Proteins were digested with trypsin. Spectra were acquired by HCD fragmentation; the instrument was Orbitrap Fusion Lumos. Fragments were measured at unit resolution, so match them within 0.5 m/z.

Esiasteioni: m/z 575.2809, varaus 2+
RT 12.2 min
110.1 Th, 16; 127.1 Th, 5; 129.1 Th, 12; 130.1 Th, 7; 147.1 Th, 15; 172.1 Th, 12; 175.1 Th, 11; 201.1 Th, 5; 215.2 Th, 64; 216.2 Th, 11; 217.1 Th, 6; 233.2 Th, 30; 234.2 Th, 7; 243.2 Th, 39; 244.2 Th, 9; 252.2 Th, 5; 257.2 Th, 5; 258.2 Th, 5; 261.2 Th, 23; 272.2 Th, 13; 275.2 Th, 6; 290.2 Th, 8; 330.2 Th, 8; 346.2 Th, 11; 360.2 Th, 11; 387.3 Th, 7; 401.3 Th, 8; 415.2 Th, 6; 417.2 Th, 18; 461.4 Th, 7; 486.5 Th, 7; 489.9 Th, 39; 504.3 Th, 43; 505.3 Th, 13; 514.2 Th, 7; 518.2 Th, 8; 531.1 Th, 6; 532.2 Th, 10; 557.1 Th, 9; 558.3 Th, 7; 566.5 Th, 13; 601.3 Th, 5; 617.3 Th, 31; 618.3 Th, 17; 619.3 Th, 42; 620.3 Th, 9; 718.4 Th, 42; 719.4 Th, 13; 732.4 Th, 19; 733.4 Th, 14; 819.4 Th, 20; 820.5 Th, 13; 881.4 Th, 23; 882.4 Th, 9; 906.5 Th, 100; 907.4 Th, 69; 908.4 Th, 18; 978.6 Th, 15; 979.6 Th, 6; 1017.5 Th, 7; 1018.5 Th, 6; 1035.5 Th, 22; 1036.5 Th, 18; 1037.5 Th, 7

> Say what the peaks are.
y1-H2O (129.1), y1 (147.1), b2 (172.1), b3-NH3 (252.2), y2-H2O (257.2), y2 (275.2), y3 (346.2), b4-NH3 (415.2), y4 (461.4), y9 2+ (489.9), b5 (531.1), y5 (532.2), precursor-H2O 2+ (566.5), b6 (618.3), y6 (619.3), y6 iso1 (620.3), y7 (718.4), y7 iso1 (719.4), y8 (881.4), y8 iso1 (882.4), y9 (978.6), y9 iso1 (979.6)

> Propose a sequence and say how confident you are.
1. GNPYVSADAQK	near certain, 98%

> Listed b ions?
b2, b5 and b6.

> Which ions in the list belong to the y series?
y1, y2, y3, y4, y5, y6, y7, y8 and y9.

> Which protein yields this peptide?
Discoidin, CUB and LCCL domain-containing protein 1 (Dcbld1, Q9D4J3), residues 279 to 289.

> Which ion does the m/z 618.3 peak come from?
Peak m/z 618.3 -> b6: the first 6 residues (GNPYVS), charge 1+.